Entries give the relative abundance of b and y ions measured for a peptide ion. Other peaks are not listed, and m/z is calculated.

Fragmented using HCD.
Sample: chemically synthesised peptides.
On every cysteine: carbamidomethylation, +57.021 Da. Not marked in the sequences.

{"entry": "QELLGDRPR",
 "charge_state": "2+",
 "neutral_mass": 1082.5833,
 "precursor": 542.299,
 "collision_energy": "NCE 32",
 "msms": [[175.119, 24, "y1"], [258.108, 61, "b2"], [272.172, 54, "y2"], [300.664, 5, "y5^2"], [357.206, 12, "y6^2"], [371.193, 43, "b3"], [413.748, 81, "y7^2"], [428.273, 100, "y3"], [455.243, 10, "b8^2"], [478.270, 14, "y8^2"], [484.277, 6, "b4"], [541.298, 4, "b5"], [543.300, 6, "y4"], [600.321, 39, "y5"], [656.325, 15, "b6"], [713.405, 30, "y6"], [812.426, 14, "b7"], [826.489, 26, "y7"], [909.479, 8, "b8"], [955.532, 5, "y8"]]}

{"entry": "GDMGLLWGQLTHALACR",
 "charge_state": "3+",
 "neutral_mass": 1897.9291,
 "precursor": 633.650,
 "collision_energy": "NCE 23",
 "msms": [[173.056, 2, "b2"], [175.119, 1, "y1"], [304.096, 3, "b3"], [335.150, 1, "y2"], [361.118, 6, "b4"], [364.187, 3, "y6^2"], [406.187, 2, "y3"], [414.711, 2, "y7^2"], [471.253, 3, "y8^2"], [474.202, 21, "b5"], [519.271, 2, "y4"], [535.282, 3, "y9^2"], [563.793, 54, "y10^2"], [587.286, 19, "b6"], [590.308, 2, "y5"], [656.833, 100, "y11^2"], [713.375, 89, "y12^2"], [727.367, 3, "y6"], [747.382, 1, "b14^2"], [769.917, 15, "y13^2"], [773.365, 7, "b7"], [798.427, 40, "y14^2"], [828.414, 3, "y7"], [830.387, 1, "b8"], [863.948, 6, "y15^2"], [941.499, 1, "y8"], [958.445, 1, "b9"], [1126.579, 1, "y10"]]}

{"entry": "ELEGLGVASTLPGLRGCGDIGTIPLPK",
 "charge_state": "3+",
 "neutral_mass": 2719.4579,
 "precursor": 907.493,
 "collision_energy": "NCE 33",
 "msms": [[147.113, 10, "y1"], [243.134, 49, "b2"], [244.166, 100, "y2"], [284.197, 6, "y5^2"], [357.250, 4, "y3"], [372.177, 7, "b3"], [429.198, 11, "b4"], [454.302, 62, "y4"], [542.282, 4, "b5"], [599.304, 5, "b6"], [769.409, 7, "b8"], [777.427, 5, "y15^2"], [825.953, 17, "y16^2"], [838.540, 6, "y8"], [882.495, 5, "y17^2"], [976.535, 16, "y19^2"], [1012.054, 49, "y20^2"], [1061.588, 14, "y21^2"], [1090.099, 26, "y22^2"], [1146.641, 5, "y23^2"], [1175.152, 6, "y24^2"], [1650.900, 7, "y16"]]}

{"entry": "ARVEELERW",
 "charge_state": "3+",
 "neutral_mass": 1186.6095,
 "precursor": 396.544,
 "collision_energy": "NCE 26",
 "msms": [[205.097, 6, "y1"], [228.146, 17, "b2"], [228.632, 4, "b4^2"], [293.153, 6, "b5^2"], [302.166, 10, "y4^2"], [327.214, 14, "b3"], [361.198, 22, "y2"], [456.257, 42, "b4"], [490.241, 100, "y3"], [492.267, 5, "b8^2"], [585.299, 83, "b5"], [603.325, 43, "y4"], [698.383, 7, "b6"], [732.367, 11, "y5"]]}

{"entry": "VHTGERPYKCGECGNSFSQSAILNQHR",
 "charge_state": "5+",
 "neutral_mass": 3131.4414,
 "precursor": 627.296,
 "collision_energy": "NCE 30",
 "msms": [[175.119, 20, "y1"], [237.135, 51, "b2"], [277.643, 6, "y4^2"], [312.178, 11, "y2"], [334.185, 14, "y5^2"], [338.182, 6, "b3"], [340.677, 5, "b6^2"], [390.727, 11, "y6^2"], [426.246, 5, "y7^2"], [440.236, 16, "y3"], [469.762, 12, "y8^2"], [470.735, 2, "b8^2"], [533.791, 5, "y9^2"], [544.573, 2, "b14^3"], [554.279, 72, "y4"], [577.307, 38, "y10^2"], [582.588, 2, "b15^3"], [611.598, 14, "b16^3"], [650.841, 10, "y11^2"], [660.621, 5, "b17^3"], [667.363, 100, "y5"], [689.632, 10, "b18^3"], [694.357, 10, "y12^2"], [751.379, 5, "y13^2"], [761.329, 8, "b20^3"], [779.890, 3, "y14^2"], [780.448, 54, "y6"], [851.485, 22, "y7"], [873.378, 9, "b15^2"], [916.894, 9, "b16^2"], [938.517, 34, "y8"], [1033.944, 5, "b18^2"], [1066.575, 2, "y9"], [1177.008, 3, "b21^2"]]}

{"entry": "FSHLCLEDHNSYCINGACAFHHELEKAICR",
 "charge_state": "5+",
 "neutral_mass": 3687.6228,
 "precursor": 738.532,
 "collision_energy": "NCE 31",
 "msms": [[175.119, 58, "y1"], [235.108, 15, "b2"], [335.150, 22, "y2"], [372.167, 60, "b3"], [431.556, 13, "y10^3"], [448.234, 32, "y3"], [485.251, 33, "b4"], [519.271, 72, "y4"], [557.601, 18, "y13^3"], [578.301, 71, "y9^2"], [581.280, 18, "y14^3"], [600.287, 22, "y15^3"], [627.272, 45, "b10^2"], [645.281, 13, "b5"], [646.830, 64, "y10^2"], [647.366, 71, "y5"], [649.942, 12, "b16^3"], [670.788, 87, "b11^2"], [720.364, 70, "y11^2"], [752.320, 37, "b12^2"], [755.883, 63, "y12^2"], [776.408, 42, "y6"], [832.335, 78, "b13^2"], [835.898, 100, "y13^2"], [871.417, 39, "y14^2"], [889.492, 28, "y7"], [899.927, 88, "y15^2"], [956.949, 39, "y16^2"], [1013.491, 23, "y17^2"], [1018.535, 43, "y8"], [1155.594, 46, "y9"], [1292.653, 20, "y10"], [1439.721, 10, "y11"]]}

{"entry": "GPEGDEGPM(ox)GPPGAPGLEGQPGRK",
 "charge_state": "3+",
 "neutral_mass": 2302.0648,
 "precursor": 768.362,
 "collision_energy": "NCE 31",
 "msms": [[147.113, 13, "y1"], [155.081, 29, "b2"], [284.124, 9, "b3"], [456.173, 12, "b5"], [457.288, 42, "y4"], [471.262, 8, "y9^2"], [519.788, 100, "y10^2"], [642.368, 22, "y6"], [680.870, 22, "y14^2"], [709.381, 11, "y15^2"], [771.411, 27, "y7"], [831.425, 19, "y17^2"], [859.936, 19, "y18^2"], [924.457, 14, "y19^2"], [941.516, 20, "y9"], [943.346, 18, "b10"], [1010.481, 21, "y21^2"], [1038.569, 69, "y10"], [1263.680, 17, "y13"], [1265.510, 25, "b14"]]}

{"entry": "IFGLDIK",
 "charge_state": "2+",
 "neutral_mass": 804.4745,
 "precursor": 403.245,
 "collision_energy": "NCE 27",
 "msms": [[147.113, 12, "y1"], [260.197, 47, "y2"], [261.160, 15, "b2"], [318.181, 5, "b3"], [346.703, 2, "y6^2"], [375.224, 9, "y3"], [431.265, 1, "b4"], [488.308, 4, "y4"], [545.329, 100, "y5"], [692.398, 85, "y6"]]}